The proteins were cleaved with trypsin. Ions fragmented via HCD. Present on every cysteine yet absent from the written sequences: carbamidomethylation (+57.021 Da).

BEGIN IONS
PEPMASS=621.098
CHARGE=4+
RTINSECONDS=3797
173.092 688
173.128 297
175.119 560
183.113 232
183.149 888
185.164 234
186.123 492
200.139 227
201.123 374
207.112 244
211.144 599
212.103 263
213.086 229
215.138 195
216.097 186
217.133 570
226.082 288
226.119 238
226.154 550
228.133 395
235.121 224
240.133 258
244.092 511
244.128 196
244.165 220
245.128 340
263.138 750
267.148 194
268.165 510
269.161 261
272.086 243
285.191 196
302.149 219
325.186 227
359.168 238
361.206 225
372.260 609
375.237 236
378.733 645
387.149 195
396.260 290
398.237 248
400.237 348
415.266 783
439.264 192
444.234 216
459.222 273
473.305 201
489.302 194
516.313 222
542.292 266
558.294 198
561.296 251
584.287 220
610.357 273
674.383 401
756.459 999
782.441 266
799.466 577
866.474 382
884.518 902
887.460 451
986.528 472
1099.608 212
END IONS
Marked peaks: 361.206 is y3 +VDK | 799.466 is y7 | 400.237 is y7^2 | 173.092 is b2 +TA | 244.128 is b3 +A | 887.460 is b9 | 444.234 is b9^2 | 986.528 is b10 +V | 1099.608 is b11 +L | 782.441 is y7-NH3 | 226.119 is b3-H2O
Peptide candidates:
#1 TAAGKPFVDVLNEAGVLPGIK[+43.0058]VDK	35%
Precursor neutral mass: 2480.363 Da